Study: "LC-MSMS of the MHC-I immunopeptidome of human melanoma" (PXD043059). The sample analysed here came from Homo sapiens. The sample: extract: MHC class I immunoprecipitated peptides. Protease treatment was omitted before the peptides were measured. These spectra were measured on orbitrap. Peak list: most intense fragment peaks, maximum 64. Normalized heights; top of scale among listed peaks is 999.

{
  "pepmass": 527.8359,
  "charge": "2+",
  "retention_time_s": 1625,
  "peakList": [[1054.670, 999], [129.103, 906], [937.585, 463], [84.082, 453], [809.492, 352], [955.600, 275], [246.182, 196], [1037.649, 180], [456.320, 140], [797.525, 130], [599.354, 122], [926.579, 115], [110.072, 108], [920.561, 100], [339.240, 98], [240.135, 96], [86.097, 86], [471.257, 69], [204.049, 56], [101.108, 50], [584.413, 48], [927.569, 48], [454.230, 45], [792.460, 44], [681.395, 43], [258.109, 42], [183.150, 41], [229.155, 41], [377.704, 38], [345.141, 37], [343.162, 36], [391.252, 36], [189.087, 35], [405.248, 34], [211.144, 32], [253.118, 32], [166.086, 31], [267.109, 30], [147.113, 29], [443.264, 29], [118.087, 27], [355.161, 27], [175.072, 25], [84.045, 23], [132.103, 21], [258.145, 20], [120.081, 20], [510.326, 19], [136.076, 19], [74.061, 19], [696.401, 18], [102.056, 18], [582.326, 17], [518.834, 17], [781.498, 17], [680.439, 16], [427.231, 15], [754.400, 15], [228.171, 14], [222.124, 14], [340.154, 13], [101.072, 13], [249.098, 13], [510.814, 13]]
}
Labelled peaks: y1 +V (118.087), y2 +K (246.182), y4 +PI (456.320), y5 +K (584.413), y7 +NV (797.525), y8 +E (926.579), b2 +KE (258.145), b4 +NV (471.257), b5 +K (599.354), b6 +P (696.401), b7 +I (809.492), b7++ (405.248), b8 +K (937.585), y2-H2O (228.171), y2-NH3 (229.155), b2-H2O (240.135), b3-NH3 (355.161), b4-NH3 (454.230), b5-NH3 (582.326), b7-NH3 (792.460), b8-NH3 (920.561), a1 (101.108), a4 (443.264), a7 (781.498), prec-H2O++ (518.834), prec (1054.670), internal KPI (339.240), internal ENV (343.162), immonium E-H2O (84.045), immonium K-NH3 (84.082), immonium L/I (86.097), immonium E (102.056)
Putative peptide: KENVKPIKV
Est. probability: 0.99
Runners-up: none found
Mods: none
Calculated monoisotopic mass: 1053.6546 Da
Organism: Homo sapiens
Measured neutral mass: 1053.657 Da
Residues whose order the peaks leave open: N3-V4